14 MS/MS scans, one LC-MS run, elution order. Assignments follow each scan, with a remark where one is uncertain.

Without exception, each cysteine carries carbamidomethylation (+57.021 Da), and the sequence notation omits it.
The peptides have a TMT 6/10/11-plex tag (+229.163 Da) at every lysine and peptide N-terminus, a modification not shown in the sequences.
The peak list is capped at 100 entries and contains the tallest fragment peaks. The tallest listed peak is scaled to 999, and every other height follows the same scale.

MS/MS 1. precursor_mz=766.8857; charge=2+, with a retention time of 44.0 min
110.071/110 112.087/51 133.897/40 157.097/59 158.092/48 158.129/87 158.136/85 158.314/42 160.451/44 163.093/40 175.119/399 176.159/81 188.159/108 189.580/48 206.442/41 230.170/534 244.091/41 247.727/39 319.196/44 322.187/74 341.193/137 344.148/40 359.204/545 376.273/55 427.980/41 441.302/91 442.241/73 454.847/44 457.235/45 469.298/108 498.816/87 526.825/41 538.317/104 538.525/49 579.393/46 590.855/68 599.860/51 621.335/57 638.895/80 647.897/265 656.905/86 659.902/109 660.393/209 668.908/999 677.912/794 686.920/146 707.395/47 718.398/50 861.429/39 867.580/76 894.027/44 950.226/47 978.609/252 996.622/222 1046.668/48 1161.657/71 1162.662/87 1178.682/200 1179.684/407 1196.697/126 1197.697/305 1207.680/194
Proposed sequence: unassigned

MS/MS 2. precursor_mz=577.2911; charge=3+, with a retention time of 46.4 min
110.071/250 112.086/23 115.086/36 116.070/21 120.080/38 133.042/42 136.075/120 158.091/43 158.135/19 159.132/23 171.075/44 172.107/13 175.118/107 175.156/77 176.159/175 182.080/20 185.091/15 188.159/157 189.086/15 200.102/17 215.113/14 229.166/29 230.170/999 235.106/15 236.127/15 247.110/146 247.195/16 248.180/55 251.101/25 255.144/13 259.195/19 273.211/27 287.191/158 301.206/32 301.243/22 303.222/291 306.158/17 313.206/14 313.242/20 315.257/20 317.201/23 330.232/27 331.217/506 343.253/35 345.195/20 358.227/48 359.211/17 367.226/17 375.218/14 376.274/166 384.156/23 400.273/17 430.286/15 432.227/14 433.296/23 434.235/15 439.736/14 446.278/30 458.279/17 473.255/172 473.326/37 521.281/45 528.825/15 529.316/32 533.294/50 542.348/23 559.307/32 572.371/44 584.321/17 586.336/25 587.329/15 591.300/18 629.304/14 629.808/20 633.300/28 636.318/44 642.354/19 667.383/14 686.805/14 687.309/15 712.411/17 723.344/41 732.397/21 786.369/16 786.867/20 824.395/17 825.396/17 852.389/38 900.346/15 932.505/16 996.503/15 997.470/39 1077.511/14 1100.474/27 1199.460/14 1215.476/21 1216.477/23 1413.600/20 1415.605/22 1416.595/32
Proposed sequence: QDYSEECGRK (90%)
Mods: only the fixed ones; Organism: Homo sapiens; Residues whose order the peaks leave open: C7-R9
Matched peaks:
230.170 → intact tag
473.255 → b2
376.274 → y1
136.075 → imm Y
358.227 → b1
636.318 → b3
572.371 → y3-NH3
133.042 → imm C(cam)
723.344 → b4
852.389 → b5
330.232 → a1
112.086 → imm R-NH3
732.397 → y4-NH3
629.808 → y8 2+ M+1
825.396 → a5 M+1
824.395 → a5
1077.511 → y7-NH3
439.736 → y5 2+
375.218 → y4 2+
629.304 → y8 2+

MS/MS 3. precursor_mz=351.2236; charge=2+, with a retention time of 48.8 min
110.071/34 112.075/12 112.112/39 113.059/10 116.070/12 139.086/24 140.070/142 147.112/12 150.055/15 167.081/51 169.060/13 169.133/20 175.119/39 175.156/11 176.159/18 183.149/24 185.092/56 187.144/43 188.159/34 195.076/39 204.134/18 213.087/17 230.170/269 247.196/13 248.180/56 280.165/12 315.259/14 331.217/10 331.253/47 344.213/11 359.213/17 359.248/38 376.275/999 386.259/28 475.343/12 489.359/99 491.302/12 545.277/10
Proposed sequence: not identified

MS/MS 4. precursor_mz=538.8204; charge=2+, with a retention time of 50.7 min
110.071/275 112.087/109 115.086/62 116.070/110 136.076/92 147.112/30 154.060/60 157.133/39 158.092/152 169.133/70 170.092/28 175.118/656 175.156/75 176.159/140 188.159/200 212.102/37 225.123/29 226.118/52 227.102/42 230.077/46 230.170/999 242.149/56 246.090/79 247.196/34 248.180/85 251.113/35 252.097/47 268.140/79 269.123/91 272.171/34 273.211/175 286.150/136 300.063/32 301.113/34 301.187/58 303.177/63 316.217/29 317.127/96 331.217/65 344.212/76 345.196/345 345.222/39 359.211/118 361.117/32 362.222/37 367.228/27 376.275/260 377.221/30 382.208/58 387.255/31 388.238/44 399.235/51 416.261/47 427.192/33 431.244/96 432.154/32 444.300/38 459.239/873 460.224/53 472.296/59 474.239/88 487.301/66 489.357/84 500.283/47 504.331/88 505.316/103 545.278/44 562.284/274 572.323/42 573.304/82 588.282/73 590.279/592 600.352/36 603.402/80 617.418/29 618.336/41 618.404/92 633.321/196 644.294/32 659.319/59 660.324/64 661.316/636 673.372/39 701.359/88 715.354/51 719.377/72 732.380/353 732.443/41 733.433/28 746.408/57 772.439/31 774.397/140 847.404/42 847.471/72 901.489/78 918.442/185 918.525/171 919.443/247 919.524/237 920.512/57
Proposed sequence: no peptide assigned
Part of the spectrum fits: DNMALQR, charge 2, m/z 538.79; its peaks: y1 175.118, y2 303.177, y3 416.261, b2 459.239, y4 487.301, b3 590.279, y5 618.336, b4 661.316, y6 732.380, b5 774.397

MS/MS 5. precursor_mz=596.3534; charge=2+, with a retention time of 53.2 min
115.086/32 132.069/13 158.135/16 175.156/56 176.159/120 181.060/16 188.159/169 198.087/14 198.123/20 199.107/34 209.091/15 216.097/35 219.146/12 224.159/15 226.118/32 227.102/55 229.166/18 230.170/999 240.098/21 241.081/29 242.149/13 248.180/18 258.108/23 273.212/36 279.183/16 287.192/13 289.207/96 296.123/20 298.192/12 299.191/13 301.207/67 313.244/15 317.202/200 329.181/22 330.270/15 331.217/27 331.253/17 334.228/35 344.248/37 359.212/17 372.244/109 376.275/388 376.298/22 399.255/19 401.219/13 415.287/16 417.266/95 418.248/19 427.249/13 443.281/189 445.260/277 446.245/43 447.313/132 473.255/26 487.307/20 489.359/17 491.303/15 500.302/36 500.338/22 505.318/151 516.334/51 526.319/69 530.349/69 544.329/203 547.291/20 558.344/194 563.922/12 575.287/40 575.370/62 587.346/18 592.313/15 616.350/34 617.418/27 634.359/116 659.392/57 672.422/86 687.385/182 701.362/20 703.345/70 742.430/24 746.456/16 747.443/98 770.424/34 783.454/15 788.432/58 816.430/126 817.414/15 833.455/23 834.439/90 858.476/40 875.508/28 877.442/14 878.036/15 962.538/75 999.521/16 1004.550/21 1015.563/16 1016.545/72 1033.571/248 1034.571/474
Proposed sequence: GSALEEK (55%)
Matched peaks:
230.170 → intact tag
376.275 → y1
445.260 → b3
558.344 → b4
687.385 → b5
505.318 → y2
816.430 → b6
634.359 → y3
747.443 → y4
417.266 → a3
530.349 → a4
788.432 → a6
659.392 → a5
616.350 → y3-H2O
487.307 → y2-H2O
587.346 → precursor-H2O 2+
287.192 → b1
427.249 → b3-H2O
Likely co-fragmented peptide: AAATPESQEPQAK, charge 3, m/z 596.00; its peaks: b2 372.244, b3 443.281, y2 447.313, b4 544.329, y3 575.370, y4 672.422, b6 770.424

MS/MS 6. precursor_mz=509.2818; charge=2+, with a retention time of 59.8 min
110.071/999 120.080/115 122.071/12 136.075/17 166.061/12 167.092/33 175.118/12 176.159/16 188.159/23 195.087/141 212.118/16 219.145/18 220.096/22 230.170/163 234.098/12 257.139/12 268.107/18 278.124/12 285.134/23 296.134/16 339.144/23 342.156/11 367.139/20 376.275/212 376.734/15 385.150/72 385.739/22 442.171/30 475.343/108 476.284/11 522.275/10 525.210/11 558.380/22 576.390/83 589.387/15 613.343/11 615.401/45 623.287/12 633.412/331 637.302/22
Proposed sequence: unidentified

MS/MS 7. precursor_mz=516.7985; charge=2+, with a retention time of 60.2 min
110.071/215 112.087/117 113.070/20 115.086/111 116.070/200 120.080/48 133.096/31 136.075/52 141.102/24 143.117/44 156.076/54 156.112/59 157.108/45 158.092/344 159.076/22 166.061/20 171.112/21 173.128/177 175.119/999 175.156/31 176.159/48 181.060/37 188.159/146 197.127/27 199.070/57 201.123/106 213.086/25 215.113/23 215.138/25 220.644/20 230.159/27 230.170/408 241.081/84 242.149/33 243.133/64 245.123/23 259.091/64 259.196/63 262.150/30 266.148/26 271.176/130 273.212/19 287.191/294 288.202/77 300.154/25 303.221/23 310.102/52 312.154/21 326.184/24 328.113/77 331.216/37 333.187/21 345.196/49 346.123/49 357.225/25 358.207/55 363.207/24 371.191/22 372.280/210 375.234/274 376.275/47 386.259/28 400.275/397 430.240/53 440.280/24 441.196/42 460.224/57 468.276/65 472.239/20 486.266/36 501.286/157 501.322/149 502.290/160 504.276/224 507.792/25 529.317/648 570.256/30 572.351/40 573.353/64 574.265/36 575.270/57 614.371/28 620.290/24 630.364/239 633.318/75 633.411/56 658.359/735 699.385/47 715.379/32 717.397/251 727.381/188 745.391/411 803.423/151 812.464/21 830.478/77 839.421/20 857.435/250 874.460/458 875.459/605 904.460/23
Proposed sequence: GIEESLR (90%)
Mods: only the fixed ones; Organism: Homo sapiens; Residues whose order the peaks leave open: none
Matched peaks:
175.119 → y1
658.359 → b4
529.317 → b3
745.391 → b5
230.170 → intact tag
400.275 → b2
158.092 → y1-NH3
287.191 → b1
375.234 → y3
717.397 → a5
630.364 → a4
504.276 → y4
372.280 → a2
727.381 → b5-H2O
173.128 → int. SL-CO
501.322 → a3
271.176 → y2-NH3
112.087 → imm R-NH3
201.123 → int. SL
241.081 → int. EE-H2O
288.202 → y2
328.113 → int. EES-H2O
633.318 → y5
243.133 → int. IE
259.091 → int. EE
259.196 → a1
358.207 → y3-NH3
346.123 → int. EES
157.108 → y1-H2O
486.266 → y4-H2O
507.792 → precursor-H2O 2+
215.138 → int. IE-CO
357.225 → y3-H2O

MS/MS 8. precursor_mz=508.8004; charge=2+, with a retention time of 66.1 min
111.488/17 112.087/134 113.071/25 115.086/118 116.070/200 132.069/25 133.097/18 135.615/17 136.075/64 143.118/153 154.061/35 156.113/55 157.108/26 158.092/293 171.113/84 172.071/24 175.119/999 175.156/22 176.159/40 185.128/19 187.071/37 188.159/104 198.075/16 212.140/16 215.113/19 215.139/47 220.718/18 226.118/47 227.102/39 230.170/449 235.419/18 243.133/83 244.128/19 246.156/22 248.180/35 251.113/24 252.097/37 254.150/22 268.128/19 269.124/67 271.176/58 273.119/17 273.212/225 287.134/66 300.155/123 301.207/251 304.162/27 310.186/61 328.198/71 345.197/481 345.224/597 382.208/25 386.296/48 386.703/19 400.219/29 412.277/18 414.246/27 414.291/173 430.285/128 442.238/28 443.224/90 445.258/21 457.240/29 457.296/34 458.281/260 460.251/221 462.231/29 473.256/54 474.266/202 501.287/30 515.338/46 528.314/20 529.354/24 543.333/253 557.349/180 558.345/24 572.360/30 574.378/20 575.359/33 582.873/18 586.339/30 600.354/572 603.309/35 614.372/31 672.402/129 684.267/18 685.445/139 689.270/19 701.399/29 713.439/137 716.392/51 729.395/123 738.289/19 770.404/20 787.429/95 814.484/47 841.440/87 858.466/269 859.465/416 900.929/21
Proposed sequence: ALEGLER (80%)
Matched peaks:
175.119 → y1
600.354 → b4
230.170 → intact tag
158.092 → y1-NH3
543.333 → b3
301.207 → b1
273.212 → a1
474.266 → y4
414.291 → b2
685.445 → a5
713.439 → b5
112.087 → imm R-NH3
300.155 → int. LEG
287.134 → y2-NH3
716.392 → y6
386.296 → a2
515.338 → a3
603.309 → y5
572.360 → a4
457.240 → y4-NH3
400.219 → y3-NH3
304.162 → y2
157.108 → y1-H2O

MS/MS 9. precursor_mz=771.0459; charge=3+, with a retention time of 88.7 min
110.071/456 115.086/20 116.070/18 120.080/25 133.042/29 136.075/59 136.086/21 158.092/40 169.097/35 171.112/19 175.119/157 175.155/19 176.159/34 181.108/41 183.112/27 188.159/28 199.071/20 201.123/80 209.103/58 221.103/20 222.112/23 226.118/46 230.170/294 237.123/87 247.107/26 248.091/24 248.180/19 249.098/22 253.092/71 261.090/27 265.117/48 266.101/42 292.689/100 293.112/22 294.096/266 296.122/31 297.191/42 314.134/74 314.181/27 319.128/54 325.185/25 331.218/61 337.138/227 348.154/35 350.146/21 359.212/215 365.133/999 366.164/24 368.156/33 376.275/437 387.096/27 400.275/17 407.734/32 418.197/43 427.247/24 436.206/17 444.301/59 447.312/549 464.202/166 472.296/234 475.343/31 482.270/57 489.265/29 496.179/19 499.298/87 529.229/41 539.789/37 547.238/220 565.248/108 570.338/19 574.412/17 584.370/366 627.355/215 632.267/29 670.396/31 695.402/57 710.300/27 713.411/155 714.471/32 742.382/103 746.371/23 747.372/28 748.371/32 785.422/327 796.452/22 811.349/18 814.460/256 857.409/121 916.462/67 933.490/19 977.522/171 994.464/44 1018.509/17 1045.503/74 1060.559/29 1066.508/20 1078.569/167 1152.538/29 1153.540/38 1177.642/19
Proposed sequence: unassigned

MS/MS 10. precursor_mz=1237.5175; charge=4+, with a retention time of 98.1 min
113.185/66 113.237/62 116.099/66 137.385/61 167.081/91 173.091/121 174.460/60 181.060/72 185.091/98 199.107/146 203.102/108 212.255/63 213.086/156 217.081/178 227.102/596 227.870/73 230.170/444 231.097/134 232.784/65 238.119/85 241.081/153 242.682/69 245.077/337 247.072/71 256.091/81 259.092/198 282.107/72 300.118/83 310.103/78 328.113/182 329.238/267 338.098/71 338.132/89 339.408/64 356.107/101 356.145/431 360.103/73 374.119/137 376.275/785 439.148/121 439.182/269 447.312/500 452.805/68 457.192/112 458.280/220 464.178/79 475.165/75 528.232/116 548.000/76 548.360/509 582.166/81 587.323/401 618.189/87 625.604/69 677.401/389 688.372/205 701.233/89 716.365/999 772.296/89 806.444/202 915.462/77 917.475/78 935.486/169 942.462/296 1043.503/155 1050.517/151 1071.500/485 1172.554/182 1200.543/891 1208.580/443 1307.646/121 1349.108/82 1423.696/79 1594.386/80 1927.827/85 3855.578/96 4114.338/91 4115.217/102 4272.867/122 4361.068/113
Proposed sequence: no peptide assigned

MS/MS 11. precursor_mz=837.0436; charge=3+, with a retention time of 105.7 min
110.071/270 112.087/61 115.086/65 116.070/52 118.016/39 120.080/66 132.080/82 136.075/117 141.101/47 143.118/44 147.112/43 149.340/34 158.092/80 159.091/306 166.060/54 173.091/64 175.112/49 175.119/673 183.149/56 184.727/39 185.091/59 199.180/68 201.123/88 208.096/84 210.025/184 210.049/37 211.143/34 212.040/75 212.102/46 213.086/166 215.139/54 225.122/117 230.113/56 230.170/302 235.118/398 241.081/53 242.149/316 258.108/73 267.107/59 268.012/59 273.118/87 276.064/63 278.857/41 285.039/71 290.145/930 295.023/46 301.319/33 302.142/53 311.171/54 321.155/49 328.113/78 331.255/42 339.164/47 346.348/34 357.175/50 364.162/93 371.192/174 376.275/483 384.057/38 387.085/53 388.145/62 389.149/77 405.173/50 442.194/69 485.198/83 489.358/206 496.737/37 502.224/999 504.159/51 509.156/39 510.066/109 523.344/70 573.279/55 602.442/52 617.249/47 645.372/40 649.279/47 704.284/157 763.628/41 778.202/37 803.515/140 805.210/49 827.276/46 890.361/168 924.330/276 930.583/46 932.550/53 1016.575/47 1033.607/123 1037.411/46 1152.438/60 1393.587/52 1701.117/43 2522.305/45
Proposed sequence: unidentified

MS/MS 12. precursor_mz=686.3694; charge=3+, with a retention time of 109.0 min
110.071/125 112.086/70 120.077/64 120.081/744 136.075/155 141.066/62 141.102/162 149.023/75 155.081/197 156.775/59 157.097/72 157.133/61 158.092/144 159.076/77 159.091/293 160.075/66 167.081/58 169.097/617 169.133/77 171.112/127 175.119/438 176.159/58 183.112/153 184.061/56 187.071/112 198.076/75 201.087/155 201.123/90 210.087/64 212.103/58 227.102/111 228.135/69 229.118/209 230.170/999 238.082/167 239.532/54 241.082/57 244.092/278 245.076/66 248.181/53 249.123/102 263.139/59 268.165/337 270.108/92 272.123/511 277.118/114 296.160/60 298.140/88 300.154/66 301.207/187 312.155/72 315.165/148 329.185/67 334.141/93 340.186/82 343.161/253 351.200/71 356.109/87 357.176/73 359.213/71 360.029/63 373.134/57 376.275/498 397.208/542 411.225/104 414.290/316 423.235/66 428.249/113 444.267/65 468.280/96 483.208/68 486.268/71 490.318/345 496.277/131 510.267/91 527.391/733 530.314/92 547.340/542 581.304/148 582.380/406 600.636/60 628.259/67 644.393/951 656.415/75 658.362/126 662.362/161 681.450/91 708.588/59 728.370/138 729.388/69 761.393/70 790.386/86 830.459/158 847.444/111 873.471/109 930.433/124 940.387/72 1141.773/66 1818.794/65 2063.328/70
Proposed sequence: not identified

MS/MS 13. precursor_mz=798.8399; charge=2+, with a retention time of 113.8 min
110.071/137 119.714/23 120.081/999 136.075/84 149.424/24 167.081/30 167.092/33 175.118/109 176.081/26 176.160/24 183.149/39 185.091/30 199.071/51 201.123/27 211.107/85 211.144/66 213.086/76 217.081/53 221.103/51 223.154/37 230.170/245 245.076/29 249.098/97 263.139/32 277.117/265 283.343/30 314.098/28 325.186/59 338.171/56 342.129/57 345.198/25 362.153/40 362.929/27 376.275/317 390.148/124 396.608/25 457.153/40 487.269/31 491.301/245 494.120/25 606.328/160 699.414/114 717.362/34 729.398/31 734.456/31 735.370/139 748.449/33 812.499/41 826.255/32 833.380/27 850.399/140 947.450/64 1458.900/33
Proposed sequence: none found

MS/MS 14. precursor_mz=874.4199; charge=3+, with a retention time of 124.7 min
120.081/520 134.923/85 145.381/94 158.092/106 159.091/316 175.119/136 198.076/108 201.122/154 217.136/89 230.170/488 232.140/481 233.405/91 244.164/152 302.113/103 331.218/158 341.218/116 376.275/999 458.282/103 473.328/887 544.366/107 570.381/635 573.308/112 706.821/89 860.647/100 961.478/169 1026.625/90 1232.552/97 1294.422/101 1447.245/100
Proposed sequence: none found

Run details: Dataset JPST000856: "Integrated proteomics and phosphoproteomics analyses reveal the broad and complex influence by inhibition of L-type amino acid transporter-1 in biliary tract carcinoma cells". Source species: Homo sapiens. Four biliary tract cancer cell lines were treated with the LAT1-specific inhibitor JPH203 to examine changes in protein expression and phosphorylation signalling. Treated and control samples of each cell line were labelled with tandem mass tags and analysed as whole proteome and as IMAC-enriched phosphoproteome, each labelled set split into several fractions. Sample conditions: strain: KKU-100; material: biliary tract cancer cells; extract: whole proteome. Proteins were proteolysed with trypsin. Measurements were performed with Q Exactive as the instrument.